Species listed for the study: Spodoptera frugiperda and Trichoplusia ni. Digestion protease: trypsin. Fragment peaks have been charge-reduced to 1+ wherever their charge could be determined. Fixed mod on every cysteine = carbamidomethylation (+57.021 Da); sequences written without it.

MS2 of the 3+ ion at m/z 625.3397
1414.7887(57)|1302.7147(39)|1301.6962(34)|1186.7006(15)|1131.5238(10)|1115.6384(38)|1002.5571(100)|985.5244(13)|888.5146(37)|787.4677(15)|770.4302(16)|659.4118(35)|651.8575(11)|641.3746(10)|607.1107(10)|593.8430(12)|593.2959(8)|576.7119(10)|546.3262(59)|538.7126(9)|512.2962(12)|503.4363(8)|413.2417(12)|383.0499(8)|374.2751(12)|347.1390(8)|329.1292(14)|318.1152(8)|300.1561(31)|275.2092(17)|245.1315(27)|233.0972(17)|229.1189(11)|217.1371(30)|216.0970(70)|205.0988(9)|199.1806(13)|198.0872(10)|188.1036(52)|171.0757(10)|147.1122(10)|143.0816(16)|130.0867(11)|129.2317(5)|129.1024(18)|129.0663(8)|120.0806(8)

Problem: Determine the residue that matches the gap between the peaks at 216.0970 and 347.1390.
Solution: The two peaks differ by 131.0420; this matches methionine (M), residue mass 131.0405.

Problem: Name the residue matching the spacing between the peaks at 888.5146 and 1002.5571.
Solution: The distance between the peaks is 114.0425, which fits the residue mass of asparagine (N), 114.0429.

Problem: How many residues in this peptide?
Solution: Residue count: 17.

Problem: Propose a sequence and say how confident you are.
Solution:
1. NTMLIDALNTQIGDVKK	very high

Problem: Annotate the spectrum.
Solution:
- 1002.5571: y9
- 216.0970: b2
- 546.3262: y5
- 1414.7887: y13
- 188.1036: a2
- 1115.6384: y10
- 888.5146: y8
- 659.4118: y6
- 1301.6962: y12
- 300.1561: internal-IDA
- 217.1371: internal-ML-CO
- 245.1315: internal-ML
- 129.1024: y1-H2O
- 275.2092: y2
- 233.0972: internal-TM
- 770.4302: y7-NH3
- 787.4677: y7
- 329.1292: b3-H2O
- 985.5244: y9-NH3
- 374.2751: y3
- 413.2417: internal-LIDA
- 593.8430: y11++
- 130.0867: y1-NH3
- 229.1189: internal-ID
- 147.1122: y1
- 198.0872: b2-H2O
- 205.0988: internal-TM-CO
- 347.1390: b3

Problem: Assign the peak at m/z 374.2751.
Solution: m/z 374.2751 is assigned as y3, that is, the last 3 residues (VKK), charge 1+.